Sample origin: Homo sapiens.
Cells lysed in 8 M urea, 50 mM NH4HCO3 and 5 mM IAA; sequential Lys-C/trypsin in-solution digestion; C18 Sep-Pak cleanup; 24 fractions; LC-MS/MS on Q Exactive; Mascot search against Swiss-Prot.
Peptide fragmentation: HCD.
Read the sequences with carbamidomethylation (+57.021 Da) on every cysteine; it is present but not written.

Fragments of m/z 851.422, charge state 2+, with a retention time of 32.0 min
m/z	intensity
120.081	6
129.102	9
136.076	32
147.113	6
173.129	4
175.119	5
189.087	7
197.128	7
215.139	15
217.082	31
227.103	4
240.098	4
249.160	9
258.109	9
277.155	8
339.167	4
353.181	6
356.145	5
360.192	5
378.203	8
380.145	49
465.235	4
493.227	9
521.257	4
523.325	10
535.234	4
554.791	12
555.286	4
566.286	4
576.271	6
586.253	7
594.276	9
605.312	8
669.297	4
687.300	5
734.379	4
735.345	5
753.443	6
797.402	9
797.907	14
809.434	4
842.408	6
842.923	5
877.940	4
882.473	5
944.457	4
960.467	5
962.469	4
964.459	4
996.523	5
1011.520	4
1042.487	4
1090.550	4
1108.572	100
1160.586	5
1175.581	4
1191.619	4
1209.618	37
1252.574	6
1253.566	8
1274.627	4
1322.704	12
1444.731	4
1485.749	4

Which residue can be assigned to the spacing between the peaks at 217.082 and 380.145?
The gap is 163.063, which matches tyrosine (Y), residue mass 163.063.

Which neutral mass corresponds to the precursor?
1700.829 Da, where the mass equals 2 times (m/z − 1.00728).

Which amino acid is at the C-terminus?
Lysine, written K.

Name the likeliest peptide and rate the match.
  SEYLTPEEMVTFKK - very strong

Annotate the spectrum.
- 147.113: y1
- 523.325: y4
- 882.473: y7
- 1011.520: y8
- 1108.572: y9
- 554.791: y9 2+
- 1209.618: y10
- 605.312: y10 2+
- 1322.704: y11
- 217.082: b2
- 380.145: b3
- 493.227: b4
- 594.276: b5
- 129.102: y1-H2O
- 1191.619: y10-H2O
- 734.379: y12-H2O 2+
- 576.271: b5-H2O
- 189.087: a2
- 465.235: a4
- 566.286: a5
- 197.128: int. LT-H2O
- 215.139: int. LT
- 227.103: int. PE
- 249.160: int. YL-CO
- 277.155: int. YL
- 356.145: int. PEE
- 360.192: int. YLT-H2O
- 378.203: int. YLT
- 586.253: int. PEEMV
- 687.300: int. PEEMVT
- 120.081: imm(F)
- 136.076: imm(Y)